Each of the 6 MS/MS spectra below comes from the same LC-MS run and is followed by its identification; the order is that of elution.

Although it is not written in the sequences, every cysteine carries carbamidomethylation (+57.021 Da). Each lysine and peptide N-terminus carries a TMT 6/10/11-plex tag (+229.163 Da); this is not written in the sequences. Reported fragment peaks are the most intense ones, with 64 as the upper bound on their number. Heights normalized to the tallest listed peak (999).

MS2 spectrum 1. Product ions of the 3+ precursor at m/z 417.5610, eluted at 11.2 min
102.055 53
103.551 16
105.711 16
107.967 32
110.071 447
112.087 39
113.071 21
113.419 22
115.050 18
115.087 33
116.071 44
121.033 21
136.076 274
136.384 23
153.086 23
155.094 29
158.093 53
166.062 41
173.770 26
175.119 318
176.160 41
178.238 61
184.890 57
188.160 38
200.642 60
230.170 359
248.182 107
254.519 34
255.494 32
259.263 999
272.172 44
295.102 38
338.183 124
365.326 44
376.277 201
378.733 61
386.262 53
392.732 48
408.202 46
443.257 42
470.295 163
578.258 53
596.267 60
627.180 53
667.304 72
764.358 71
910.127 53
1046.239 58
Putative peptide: RTPAEEYR (secure, 99%)
Peaks accounted for:
102.055 53 imm E
103.551 16 n/a
105.711 16 n/a
107.967 32 n/a
110.071 447 n/a
112.087 39 imm R-NH3
113.071 21 n/a
113.419 22 n/a
115.050 18 n/a
115.087 33 n/a
116.071 44 n/a
121.033 21 n/a
136.076 274 imm Y
136.384 23 n/a
153.086 23 n/a
155.094 29 n/a
158.093 53 y1-NH3
166.062 41 n/a
173.770 26 n/a
175.119 318 y1
176.160 41 n/a
178.238 61 n/a
184.890 57 n/a
188.160 38 n/a
200.642 60 n/a
230.170 359 cleaved tag
248.182 107 n/a
254.519 34 n/a
255.494 32 n/a
259.263 999 n/a
272.172 44 n/a
295.102 38 n/a
338.183 124 y2
365.326 44 n/a
376.277 201 n/a
378.733 61 n/a
386.262 53 n/a
392.732 48 b5 2+
408.202 46 n/a
443.257 42 n/a
470.295 163 b2-NH3
578.258 53 y4-H2O
596.267 60 y4
627.180 53 n/a
667.304 72 y5
764.358 71 y6
910.127 53 n/a
1046.239 58 n/a

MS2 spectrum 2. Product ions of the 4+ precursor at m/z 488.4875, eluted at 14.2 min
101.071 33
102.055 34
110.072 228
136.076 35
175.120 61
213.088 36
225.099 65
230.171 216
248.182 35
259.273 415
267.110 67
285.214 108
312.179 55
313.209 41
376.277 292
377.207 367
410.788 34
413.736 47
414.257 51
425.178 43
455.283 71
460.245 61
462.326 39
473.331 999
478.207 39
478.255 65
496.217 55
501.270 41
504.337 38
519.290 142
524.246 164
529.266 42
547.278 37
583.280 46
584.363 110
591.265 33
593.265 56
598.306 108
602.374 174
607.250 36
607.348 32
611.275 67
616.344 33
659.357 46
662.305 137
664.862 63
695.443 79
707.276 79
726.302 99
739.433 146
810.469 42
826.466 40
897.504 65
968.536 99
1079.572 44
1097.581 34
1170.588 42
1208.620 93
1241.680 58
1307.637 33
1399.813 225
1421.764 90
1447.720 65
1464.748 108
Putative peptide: M(ox)M(ox)SDQEAASHEPK (secure, 99%)
Peaks accounted for:
101.071 33 imm Q
102.055 34 imm E
110.072 228 imm H
136.076 35 n/a
175.120 61 n/a
213.088 36 n/a
225.099 65 int(SH)
230.171 216 cleaved tag
248.182 35 n/a
259.273 415 n/a
267.110 67 int(HE)
285.214 108 n/a
312.179 55 n/a
313.209 41 n/a
376.277 292 y1
377.207 367 b1
410.788 34 n/a
413.736 47 y5 2+
414.257 51 n/a
425.178 43 int(ASHE)
455.283 71 n/a
460.245 61 b2-CH4SO
462.326 39 n/a
473.331 999 y2
478.207 39 n/a
478.255 65 n/a
496.217 55 n/a
501.270 41 n/a
504.337 38 n/a
519.290 142 n/a
524.246 164 b2
529.266 42 n/a
547.278 37 b3-CH4SO
583.280 46 a3
584.363 110 y3-H2O
591.265 33 n/a
593.265 56 b3-H2O
598.306 108 n/a
602.374 174 y3
607.250 36 n/a
607.348 32 n/a
611.275 67 b3
616.344 33 n/a
659.357 46 n/a
662.305 137 b4-CH4SO
664.862 63 n/a
695.443 79 n/a
707.276 79 n/a
726.302 99 b4
739.433 146 y4
810.469 42 n/a
826.466 40 y5
897.504 65 y6
968.536 99 y7
1079.572 44 y8-H2O
1097.581 34 y8
1170.588 42 n/a
1208.620 93 y9-NH3
1241.680 58 n/a
1307.637 33 n/a
1399.813 225 n/a
1421.764 90 n/a
1447.720 65 n/a
1464.748 108 n/a

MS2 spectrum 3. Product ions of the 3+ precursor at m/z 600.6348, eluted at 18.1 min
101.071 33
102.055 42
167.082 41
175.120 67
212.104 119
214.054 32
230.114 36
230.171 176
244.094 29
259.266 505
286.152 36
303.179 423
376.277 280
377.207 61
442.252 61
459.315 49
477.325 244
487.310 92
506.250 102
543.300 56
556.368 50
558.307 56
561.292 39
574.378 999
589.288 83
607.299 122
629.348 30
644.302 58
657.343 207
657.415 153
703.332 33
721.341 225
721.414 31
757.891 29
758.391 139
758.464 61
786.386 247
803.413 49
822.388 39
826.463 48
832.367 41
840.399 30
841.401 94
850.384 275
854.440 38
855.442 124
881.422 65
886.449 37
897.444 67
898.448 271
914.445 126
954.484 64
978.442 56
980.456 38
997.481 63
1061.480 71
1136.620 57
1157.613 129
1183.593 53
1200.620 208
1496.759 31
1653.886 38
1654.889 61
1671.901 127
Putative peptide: M(ox)ETNEQTM(ox)PTK (secure, 99%)
Peaks accounted for:
101.071 33 imm Q
102.055 42 imm E
167.082 41 n/a
175.120 67 n/a
212.104 119 n/a
214.054 32 n/a
230.114 36 n/a
230.171 176 cleaved tag
244.094 29 n/a
259.266 505 n/a
286.152 36 n/a
303.179 423 n/a
376.277 280 y1
377.207 61 b1
442.252 61 b2-CH4SO
459.315 49 y2-H2O
477.325 244 y2
487.310 92 n/a
506.250 102 b2
543.300 56 b3-CH4SO
556.368 50 y3-H2O
558.307 56 n/a
561.292 39 n/a
574.378 999 y3
589.288 83 b3-H2O
607.299 122 b3
629.348 30 n/a
644.302 58 n/a
657.343 207 b4-CH4SO
657.415 153 y4-CH4SO
703.332 33 b4-H2O
721.341 225 b4
721.414 31 y4
757.891 29 n/a
758.391 139 n/a
758.464 61 y5-CH4SO
786.386 247 b5-CH4SO
803.413 49 n/a
822.388 39 a5
826.463 48 n/a
832.367 41 b5-H2O
840.399 30 n/a
841.401 94 n/a
850.384 275 b5
854.440 38 n/a
855.442 124 n/a
881.422 65 n/a
886.449 37 n/a
897.444 67 n/a
898.448 271 n/a
914.445 126 b6-CH4SO
954.484 64 n/a
978.442 56 b6
980.456 38 n/a
997.481 63 n/a
1061.480 71 b7-H2O
1136.620 57 n/a
1157.613 129 n/a
1183.593 53 n/a
1200.620 208 n/a
1496.759 31 n/a
1653.886 38 n/a
1654.889 61 n/a
1671.901 127 n/a

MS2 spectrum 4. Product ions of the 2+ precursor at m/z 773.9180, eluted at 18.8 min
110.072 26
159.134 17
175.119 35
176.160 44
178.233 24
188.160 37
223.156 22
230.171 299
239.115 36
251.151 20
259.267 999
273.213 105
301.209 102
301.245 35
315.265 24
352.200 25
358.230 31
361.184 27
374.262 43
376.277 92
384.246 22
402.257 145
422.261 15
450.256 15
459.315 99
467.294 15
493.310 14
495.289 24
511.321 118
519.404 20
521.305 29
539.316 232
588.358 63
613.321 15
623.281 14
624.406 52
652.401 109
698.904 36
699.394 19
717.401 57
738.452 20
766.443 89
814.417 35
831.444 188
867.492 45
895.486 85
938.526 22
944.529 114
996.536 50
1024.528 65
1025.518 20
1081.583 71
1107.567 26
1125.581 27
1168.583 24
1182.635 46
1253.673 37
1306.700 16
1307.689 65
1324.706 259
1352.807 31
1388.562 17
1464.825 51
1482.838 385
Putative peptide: ATHINEEM(ox)K (secure, 99%)
Peaks accounted for:
110.072 26 imm H
159.134 17 n/a
175.119 35 n/a
176.160 44 n/a
178.233 24 n/a
188.160 37 n/a
223.156 22 n/a
230.171 299 cleaved tag
239.115 36 n/a
251.151 20 n/a
259.267 999 n/a
273.213 105 a1
301.209 102 b1
301.245 35 n/a
315.265 24 n/a
352.200 25 int(THI)
358.230 31 n/a
361.184 27 n/a
374.262 43 a2
376.277 92 y1
384.246 22 b2-H2O
402.257 145 b2
422.261 15 n/a
450.256 15 n/a
459.315 99 y2-CH4SO
467.294 15 n/a
493.310 14 n/a
495.289 24 n/a
511.321 118 a3
519.404 20 n/a
521.305 29 b3-H2O
539.316 232 b3
588.358 63 y3-CH4SO
613.321 15 n/a
623.281 14 n/a
624.406 52 a4
652.401 109 b4
698.904 36 n/a
699.394 19 n/a
717.401 57 y4-CH4SO
738.452 20 a5
766.443 89 b5
814.417 35 n/a
831.444 188 y5-CH4SO
867.492 45 a6
895.486 85 b6
938.526 22 n/a
944.529 114 y6-CH4SO
996.536 50 a7
1024.528 65 b7
1025.518 20 n/a
1081.583 71 y7-CH4SO
1107.567 26 b8-CH4SO
1125.581 27 n/a
1168.583 24 n/a
1182.635 46 y8-CH4SO
1253.673 37 n/a
1306.700 16 n/a
1307.689 65 n/a
1324.706 259 n/a
1352.807 31 n/a
1388.562 17 n/a
1464.825 51 n/a
1482.838 385 n/a

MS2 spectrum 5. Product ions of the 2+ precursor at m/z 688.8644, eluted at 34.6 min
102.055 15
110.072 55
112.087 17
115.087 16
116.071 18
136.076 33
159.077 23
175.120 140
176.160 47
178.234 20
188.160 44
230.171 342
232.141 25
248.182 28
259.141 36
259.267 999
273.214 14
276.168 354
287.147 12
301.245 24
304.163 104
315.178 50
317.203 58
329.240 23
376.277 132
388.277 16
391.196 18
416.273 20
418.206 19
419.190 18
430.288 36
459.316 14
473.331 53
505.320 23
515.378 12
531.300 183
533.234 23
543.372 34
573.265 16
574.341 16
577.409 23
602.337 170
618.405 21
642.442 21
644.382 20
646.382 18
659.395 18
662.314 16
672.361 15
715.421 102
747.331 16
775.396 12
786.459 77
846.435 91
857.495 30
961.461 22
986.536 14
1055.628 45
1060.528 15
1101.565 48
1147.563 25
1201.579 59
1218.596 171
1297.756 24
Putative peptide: SVDAIAAEDTR (secure, 99%)
Peaks accounted for:
102.055 15 imm E
110.072 55 n/a
112.087 17 imm R-NH3
115.087 16 n/a
116.071 18 n/a
136.076 33 n/a
159.077 23 n/a
175.120 140 y1
176.160 47 n/a
178.234 20 n/a
188.160 44 n/a
230.171 342 cleaved tag
232.141 25 n/a
248.182 28 n/a
259.141 36 y2-NH3
259.267 999 n/a
273.214 14 n/a
276.168 354 y2
287.147 12 n/a
301.245 24 n/a
304.163 104 n/a
315.178 50 n/a
317.203 58 b1
329.240 23 n/a
376.277 132 n/a
388.277 16 a2
391.196 18 y3
416.273 20 b2
418.206 19 n/a
419.190 18 n/a
430.288 36 n/a
459.316 14 n/a
473.331 53 n/a
505.320 23 n/a
515.378 12 n/a
531.300 183 b3
533.234 23 n/a
543.372 34 n/a
573.265 16 y5-H2O
574.341 16 a4
577.409 23 n/a
602.337 170 b4
618.405 21 n/a
642.442 21 n/a
644.382 20 n/a
646.382 18 n/a
659.395 18 n/a
662.314 16 y6
672.361 15 n/a
715.421 102 b5
747.331 16 n/a
775.396 12 y7
786.459 77 b6
846.435 91 y8
857.495 30 b7
961.461 22 y9
986.536 14 b8
1055.628 45 n/a
1060.528 15 y10
1101.565 48 b9
1147.563 25 n/a
1201.579 59 n/a
1218.596 171 n/a
1297.756 24 n/a

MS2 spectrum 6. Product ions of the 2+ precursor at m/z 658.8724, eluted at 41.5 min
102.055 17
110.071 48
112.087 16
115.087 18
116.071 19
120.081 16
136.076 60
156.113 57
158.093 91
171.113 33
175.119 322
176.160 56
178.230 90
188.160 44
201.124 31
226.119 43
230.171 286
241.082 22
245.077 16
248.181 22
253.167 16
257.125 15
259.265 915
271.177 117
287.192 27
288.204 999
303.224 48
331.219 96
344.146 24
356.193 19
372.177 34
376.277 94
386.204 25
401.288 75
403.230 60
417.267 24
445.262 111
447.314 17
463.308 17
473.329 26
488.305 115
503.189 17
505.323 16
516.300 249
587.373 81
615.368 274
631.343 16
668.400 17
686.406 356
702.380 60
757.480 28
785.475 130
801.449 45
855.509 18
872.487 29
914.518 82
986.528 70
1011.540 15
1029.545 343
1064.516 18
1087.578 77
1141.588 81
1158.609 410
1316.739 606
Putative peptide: TNAVAVEDLR (secure, 99%)
Peaks accounted for:
102.055 17 imm E
110.071 48 n/a
112.087 16 imm R-NH3
115.087 18 n/a
116.071 19 n/a
120.081 16 n/a
136.076 60 n/a
156.113 57 n/a
158.093 91 y1-NH3
171.113 33 int(AV)
175.119 322 y1
176.160 56 n/a
178.230 90 n/a
188.160 44 n/a
201.124 31 n/a
226.119 43 n/a
230.171 286 cleaved tag
241.082 22 n/a
245.077 16 int(ED)
248.181 22 n/a
253.167 16 n/a
257.125 15 n/a
259.265 915 n/a
271.177 117 y2-NH3
287.192 27 n/a
288.204 999 y2
303.224 48 a1
331.219 96 b1
344.146 24 int(VED)
356.193 19 int(NAVA)
372.177 34 n/a
376.277 94 n/a
386.204 25 y3-NH3
401.288 75 n/a
403.230 60 y3
417.267 24 a2
445.262 111 b2
447.314 17 n/a
463.308 17 n/a
473.329 26 n/a
488.305 115 a3
503.189 17 n/a
505.323 16 n/a
516.300 249 b3
587.373 81 a4
615.368 274 b4
631.343 16 y5
668.400 17 b5-H2O
686.406 356 b5
702.380 60 y6
757.480 28 a6
785.475 130 b6
801.449 45 y7
855.509 18 n/a
872.487 29 y8
914.518 82 b7
986.528 70 y9
1011.540 15 b8-H2O
1029.545 343 b8
1064.516 18 n/a
1087.578 77 n/a
1141.588 81 n/a
1158.609 410 n/a
1316.739 606 p

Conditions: Biological source: Bacillus subtilis PY79. Enzyme: trypsin. These spectra were measured on Orbitrap Fusion.